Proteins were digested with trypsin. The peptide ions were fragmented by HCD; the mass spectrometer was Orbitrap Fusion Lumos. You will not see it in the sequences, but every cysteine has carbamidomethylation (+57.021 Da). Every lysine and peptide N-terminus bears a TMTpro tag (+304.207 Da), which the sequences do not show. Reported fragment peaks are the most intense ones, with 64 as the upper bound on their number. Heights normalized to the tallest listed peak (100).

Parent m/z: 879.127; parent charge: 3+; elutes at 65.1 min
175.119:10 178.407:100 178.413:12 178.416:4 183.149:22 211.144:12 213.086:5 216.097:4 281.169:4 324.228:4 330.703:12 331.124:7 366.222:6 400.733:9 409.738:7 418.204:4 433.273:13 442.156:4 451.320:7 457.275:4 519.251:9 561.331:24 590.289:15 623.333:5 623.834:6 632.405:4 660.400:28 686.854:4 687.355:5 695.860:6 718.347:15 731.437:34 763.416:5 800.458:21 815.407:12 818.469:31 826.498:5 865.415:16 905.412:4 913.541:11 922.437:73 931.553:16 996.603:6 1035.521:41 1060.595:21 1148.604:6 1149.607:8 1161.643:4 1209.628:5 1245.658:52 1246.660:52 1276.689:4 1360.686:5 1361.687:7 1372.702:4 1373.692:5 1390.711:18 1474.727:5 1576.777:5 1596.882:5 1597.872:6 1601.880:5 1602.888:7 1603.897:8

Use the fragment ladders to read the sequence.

Converting the precursor at m/z 879.127 (3+) to neutral mass gives 2634.359 Da.

From the C-terminus, the y series, with water plus one proton (19.018) as its origin:
y1 175.119: +156.101 = R
y3 418.204: +243.085 = a gap (could be D + Q, or E + N, or G + W, in either order)
y4 519.251: +101.047 = T
y5 590.289: +71.038 = A
y6 718.347: +128.058 = Q
y7 865.415: +147.068 = F
y8 922.437: +57.022 = G
y9 1035.521: +113.084 = L/I
y10 1148.604: +113.083 = L/I
y11 1245.658: +97.054 = P
y12 1360.686: +115.028 = D
y13 1474.727: +114.041 = N
Whole peptide (MH+) minus the last y ion: 1160.64 = a gap, not read here

b series, read from the N-terminus, starting from a proton (1.007):
b1 433.273: +432.266 = Q with the terminal +304.21
b2 561.331: +128.058 = Q
b3 660.400: +99.069 = V
b4 731.437: +71.037 = A
b5 818.469: +87.032 = S
b6 931.553: +113.084 = L/I
b7 1060.595: +129.042 = E
b8 1161.643: +101.048 = T
b10 1390.711: +229.068 = a gap (could be D + N, in either order)

The steps fix QQVASLETNDPLLGFQAT{243.085}R, where a mass stands for residues that they leave open. L = Leu or Ile.

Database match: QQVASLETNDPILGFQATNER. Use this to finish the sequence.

Gap 243.085 -> NE (243.086)
The peptide's calculated mass is 2634.357 Da.

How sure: 99%
Fragment ions: 175.119 y1; 183.149 internal PI-CO; 211.144 internal PI; 213.086 internal DP; 216.097 internal TN; 324.228 internal PIL; 331.124 internal TND; 418.204 y3; 433.273 b1; 519.251 y4; 561.331 b2; 590.289 y5; 623.333 y11²⁺; 623.834 y11²⁺+i; 632.405 a3; 660.400 b3; 718.347 y6; 731.437 b4; 800.458 b5-H2O; 818.469 b5; 865.415 y7; 905.412 y8-NH3; 913.541 b6-H2O; 922.437 y8; 931.553 b6; 1035.521 y9; 1060.595 b7; 1148.604 y10; 1149.607 y10+i; 1161.643 b8; 1245.658 y11; 1246.660 y11+i; 1360.686 y12; 1361.687 y12+i; 1372.702 b10-H2O; 1373.692 b10-NH3; 1390.711 b10; 1474.727 y13